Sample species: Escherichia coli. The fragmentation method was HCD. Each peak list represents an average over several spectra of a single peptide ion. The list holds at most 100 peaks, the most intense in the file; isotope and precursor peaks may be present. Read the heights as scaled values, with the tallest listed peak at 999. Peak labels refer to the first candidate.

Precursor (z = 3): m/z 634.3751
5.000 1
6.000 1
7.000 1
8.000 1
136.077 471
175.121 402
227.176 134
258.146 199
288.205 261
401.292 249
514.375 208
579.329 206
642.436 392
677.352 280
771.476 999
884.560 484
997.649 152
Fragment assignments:
175.121	y1 +R
288.205	y2 +L
401.292	y3 +L
514.375	y4 +L
642.436	y5 +Q
771.476	y6 +E
884.560	y7 +L
997.649	y8 +L
677.352	b6
227.176	int LL
136.077	Y immonium
Ranked matches:
1. YSELLAINLLEQLLLR | 0.99
PTMs: none
Elemental formula: C88H149N21O25
Cleavages seen: 9 of 15
Source protein: Arabinose operon regulatory protein (araC, P0A9E0)
Species: Escherichia coli
Order not shown by the fragments: Y1-A6, I7-N8